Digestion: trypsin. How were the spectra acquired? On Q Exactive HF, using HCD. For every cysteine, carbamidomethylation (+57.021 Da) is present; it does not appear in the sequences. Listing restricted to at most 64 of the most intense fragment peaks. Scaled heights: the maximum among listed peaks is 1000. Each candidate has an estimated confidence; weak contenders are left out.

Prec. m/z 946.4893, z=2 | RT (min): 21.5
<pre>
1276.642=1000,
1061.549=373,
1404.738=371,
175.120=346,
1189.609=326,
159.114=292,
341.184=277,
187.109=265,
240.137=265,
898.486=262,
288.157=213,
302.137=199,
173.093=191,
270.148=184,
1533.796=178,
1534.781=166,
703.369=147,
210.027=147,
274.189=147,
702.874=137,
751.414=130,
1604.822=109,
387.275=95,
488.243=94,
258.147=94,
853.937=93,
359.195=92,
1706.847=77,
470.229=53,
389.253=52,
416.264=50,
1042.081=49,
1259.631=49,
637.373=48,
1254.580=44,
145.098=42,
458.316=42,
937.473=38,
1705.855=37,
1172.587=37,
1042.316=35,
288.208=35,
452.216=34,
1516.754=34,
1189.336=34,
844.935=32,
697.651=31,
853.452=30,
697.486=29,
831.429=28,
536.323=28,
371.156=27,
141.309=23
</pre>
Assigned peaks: 145.10 int(TA-28), 159.11 a2, 173.09 int(TA), 175.12 y1, 187.11 b2, 240.14 int(EK-18), 258.15 int(EK), 270.15 b3-18, 288.16 b3, 288.21 y2, 302.14 int(TAE), 341.18 b4-18, 359.20 b4, 389.25 y3, 470.23 b5-18, 488.24 b5, 536.32 y4, 637.37 y5, 702.87 y11^2+, 703.37 b7, 751.41 y6, 831.43 b8, 898.49 y7, 1061.55 y8, 1172.59 y9-17, 1189.61 y9, 1276.64 y10, 1404.74 y11, 1516.75 y12-17, 1533.80 y12, 1604.82 y13, 1705.86 y14, 1706.85 y14 isotope
Sequence: SVTAEKSQYFNTFTLR
Certainty: 90%
Next best: none
Modifications: none | Formula: C85H130N22O27 | Precursor mass error: +8.7 ppm | Matched intensity: 83% | Cleavages seen: 14 of 15 | Neutral mass: 1890.964 Da | Termini: one end was not made by the enzyme